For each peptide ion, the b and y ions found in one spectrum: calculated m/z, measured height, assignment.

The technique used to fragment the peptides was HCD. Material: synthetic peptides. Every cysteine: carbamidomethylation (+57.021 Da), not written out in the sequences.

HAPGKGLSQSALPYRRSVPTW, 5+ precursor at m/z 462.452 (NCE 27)
205.097 5 <y_1>, 209.103 21 <b_2>, 331.193 5 <b_7++>, 363.178 1 <b_4>, 374.709 4 <b_8++>, 403.198 2 <y_3>
438.738 5 <b_9++>, 482.254 6 <b_10++>, 491.272 2 <b_5>, 517.773 10 <b_11++>, 581.312 100 <y_9++>, 637.854 26 <y_10++>
673.372 13 <y_11++>, 716.888 17 <y_12++>

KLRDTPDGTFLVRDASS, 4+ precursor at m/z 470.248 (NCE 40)
106.050 100 <y_1>, 193.082 17 <y_2>, 242.186 4 <b_2>, 257.161 5 <b_4++>, 307.685 8 <b_5++>, 356.211 6 <b_6++>
398.287 6 <b_3>, 413.725 22 <b_7++>, 442.235 41 <b_8++>, 447.738 2 <y_8++>, 492.759 34 <b_9++>, 513.314 16 <b_4>
526.772 2 <y_10++>, 535.247 31 <y_5>, 538.958 5 <b_14+++>, 566.293 11 <b_10++>, 614.362 34 <b_5>, 634.315 73 <y_6>
747.400 32 <y_7>, 750.420 3 <b_13++>, 807.934 20 <b_14++>, 826.442 25 <b_7>, 843.452 4 <b_15++>, 883.463 22 <b_8>
894.468 5 <y_8>, 984.511 13 <b_9>, 1131.579 4 <b_10>

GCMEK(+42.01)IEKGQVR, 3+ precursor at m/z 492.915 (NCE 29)
175.119 3 <y_1>, 218.059 20 <b_2>, 294.185 2 <y_5++>, 358.706 2 <y_6++>, 415.248 2 <y_7++>, 459.267 10 <y_4>
500.301 20 <y_8++>, 564.822 32 <y_9++>, 587.362 8 <y_5>, 630.342 100 <y_10++>, 710.358 2 <y_11++>, 716.405 12 <y_6>
829.489 10 <y_7>, 999.595 3 <y_8>

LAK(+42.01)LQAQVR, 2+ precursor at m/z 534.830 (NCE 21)
175.119 15 <y_1>, 185.128 12 <b_2>, 274.187 11 <y_2>, 355.234 86 <b_3>, 402.246 15 <y_3>, 442.769 100 <y_7++>
468.318 27 <b_4>, 473.283 36 <y_4>, 478.288 29 <y_8++>, 596.377 15 <b_5>, 601.342 64 <y_5>, 667.414 8 <b_6>
714.426 89 <y_6>, 795.472 6 <b_7>, 884.531 27 <y_7>, 894.541 10 <b_8>, 955.568 5 <y_8>

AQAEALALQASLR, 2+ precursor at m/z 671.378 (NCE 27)
175.119 6 <y_1>, 200.103 80 <b_2>, 271.140 34 <b_3>, 288.203 5 <y_2>, 375.235 14 <y_3>, 400.183 16 <b_4>
446.272 22 <y_4>, 471.220 15 <b_5>, 471.790 2 <y_9++>, 571.830 1 <y_11++>, 574.331 38 <y_5>, 584.304 16 <b_6>
635.859 1 <y_12++>, 655.341 13 <b_7>, 687.415 57 <y_6>, 758.452 94 <y_7>, 768.425 6 <b_8>, 871.536 68 <y_8>
896.484 3 <b_9>, 942.573 63 <y_9>, 967.521 2 <b_10>, 1071.616 47 <y_10>, 1142.653 100 <y_11>